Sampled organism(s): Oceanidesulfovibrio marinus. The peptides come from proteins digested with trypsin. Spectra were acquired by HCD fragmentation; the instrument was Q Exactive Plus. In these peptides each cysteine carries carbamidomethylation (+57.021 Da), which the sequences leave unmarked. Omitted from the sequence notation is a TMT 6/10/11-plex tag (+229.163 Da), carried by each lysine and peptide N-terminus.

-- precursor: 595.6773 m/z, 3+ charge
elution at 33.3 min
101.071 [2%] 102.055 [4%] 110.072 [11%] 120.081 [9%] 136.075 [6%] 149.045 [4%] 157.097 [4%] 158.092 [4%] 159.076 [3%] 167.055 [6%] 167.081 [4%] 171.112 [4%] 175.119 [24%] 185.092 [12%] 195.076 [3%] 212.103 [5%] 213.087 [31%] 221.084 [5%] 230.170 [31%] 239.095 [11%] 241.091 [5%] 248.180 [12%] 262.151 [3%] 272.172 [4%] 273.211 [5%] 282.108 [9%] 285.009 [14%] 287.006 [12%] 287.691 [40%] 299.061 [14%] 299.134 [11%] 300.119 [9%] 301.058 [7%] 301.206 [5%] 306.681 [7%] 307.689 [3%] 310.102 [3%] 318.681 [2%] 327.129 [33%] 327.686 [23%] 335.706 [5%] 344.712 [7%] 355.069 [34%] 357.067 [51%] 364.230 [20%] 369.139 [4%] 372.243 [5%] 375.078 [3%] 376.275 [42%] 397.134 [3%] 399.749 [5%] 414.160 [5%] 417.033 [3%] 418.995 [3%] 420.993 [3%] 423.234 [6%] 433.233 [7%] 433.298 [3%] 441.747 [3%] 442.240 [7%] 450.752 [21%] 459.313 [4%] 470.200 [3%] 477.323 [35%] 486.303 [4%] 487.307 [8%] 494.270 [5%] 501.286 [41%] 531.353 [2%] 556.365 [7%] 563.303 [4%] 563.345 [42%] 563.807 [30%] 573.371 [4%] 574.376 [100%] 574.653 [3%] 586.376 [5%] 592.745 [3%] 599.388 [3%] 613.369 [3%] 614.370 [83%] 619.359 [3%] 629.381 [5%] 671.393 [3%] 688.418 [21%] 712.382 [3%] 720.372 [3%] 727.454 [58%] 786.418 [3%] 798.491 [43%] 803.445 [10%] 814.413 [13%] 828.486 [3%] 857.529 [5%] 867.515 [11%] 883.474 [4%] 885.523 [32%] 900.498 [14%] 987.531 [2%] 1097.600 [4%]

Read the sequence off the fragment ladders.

Precursor at m/z 595.6773 and 3+, hence neutral mass 1784.010 Da.

y ladder (C-terminus first), start = water + proton (19.018):
y1 376.275: +357.257 = K(+229.16)
y2 477.323: +101.048 = T
y3 574.376: +97.053 = P
y4 688.418: +114.042 = N
y5 803.445: +115.027 = D
y6 900.498: +97.053 = P
y7 987.531: +87.033 = S
What is left from the last y ion to MH+: 797.49 = a gap (residues unknown)

b series (read from the N-terminus; start 1.007, a proton):
b1 301.206: +300.199 = A with the terminal +229.16
b2 372.243: +71.037 = A
b3 501.286: +129.043 = E
b4 614.370: +113.084 = L/I
b5 727.454: +113.084 = L/I
b6 798.491: +71.037 = A
b7 885.523: +87.032 = S
b9 1097.600: +212.077 = a gap consistent with D + P

The matched sequence, AAEILASPDNPTK, has a theoretical mass of 1784.009 Da. Telling L from I takes more than these masses.

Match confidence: 99%
Fragment matches: 376.275 y1, 477.323 y2, 574.376 y3, 287.691 y3++, 688.418 y4, 344.712 y4++, 803.445 y5, 900.498 y6, 450.752 y6++, 987.531 y7, 494.270 y7++, 301.206 b1, 372.243 b2, 501.286 b3, 614.370 b4, 727.454 b5, 798.491 b6, 885.523 b7, 1097.600 b9, 459.313 y2-H2O, 556.365 y3-H2O, 671.393 y4-NH3, 335.706 y4-H2O++, 786.418 y5-NH3, 883.474 y6-NH3, 441.747 y6-H2O++, 442.240 y6-NH3++, 867.515 b7-H2O, 273.211 a1, 586.376 a4, 857.529 a7, 157.097 internal-SP-CO, 159.076 internal-AS, 167.081 internal-SP-H2O, 185.092 internal-SP, 212.103 internal-NP, 213.087 internal-PD, 282.108 internal-SPD-H2O, 300.119 internal-SPD, 327.129 internal-PDN, 414.160 internal-SPDN, 102.055 imm. E, 230.170 cleaved tag